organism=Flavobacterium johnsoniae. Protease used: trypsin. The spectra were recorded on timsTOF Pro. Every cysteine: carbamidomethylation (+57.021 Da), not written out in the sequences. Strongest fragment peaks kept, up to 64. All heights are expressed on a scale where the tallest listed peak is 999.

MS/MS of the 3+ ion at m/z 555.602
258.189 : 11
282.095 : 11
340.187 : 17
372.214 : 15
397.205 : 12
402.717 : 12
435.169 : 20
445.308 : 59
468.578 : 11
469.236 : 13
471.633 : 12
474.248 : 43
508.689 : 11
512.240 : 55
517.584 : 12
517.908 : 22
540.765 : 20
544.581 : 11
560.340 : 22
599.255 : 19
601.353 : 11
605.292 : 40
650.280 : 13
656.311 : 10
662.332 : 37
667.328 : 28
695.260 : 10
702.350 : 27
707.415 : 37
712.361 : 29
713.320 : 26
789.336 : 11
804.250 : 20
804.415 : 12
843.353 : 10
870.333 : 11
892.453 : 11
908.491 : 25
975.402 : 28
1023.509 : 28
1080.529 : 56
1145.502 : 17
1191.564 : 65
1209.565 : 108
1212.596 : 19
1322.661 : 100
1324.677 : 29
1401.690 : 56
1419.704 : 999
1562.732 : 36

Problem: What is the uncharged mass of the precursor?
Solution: 1663.784 Da, where the mass equals 3 times (m/z − 1.00728).

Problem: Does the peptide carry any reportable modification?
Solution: The answer is no.

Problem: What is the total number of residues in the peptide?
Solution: Residues: 15.

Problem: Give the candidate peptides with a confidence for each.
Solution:
- NMPLEGDSNFDGLKK, 0.99

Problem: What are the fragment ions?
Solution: int. PLE = 340.187 | int. PLEG = 397.205 | y7-NH3 2+ = 402.717 | y4 = 445.308 | y14 3+ = 517.584 | y10 2+ = 540.765 | y5 = 560.340 | y11 2+ = 605.292 | y6 = 707.415 | y7-NH3 = 804.415 | y8 = 908.491 | y9 = 1023.509 | y10 = 1080.529 | y11-H2O = 1191.564 | y11 = 1209.565 | y12 = 1322.661 | y13-H2O = 1401.690 | y13 = 1419.704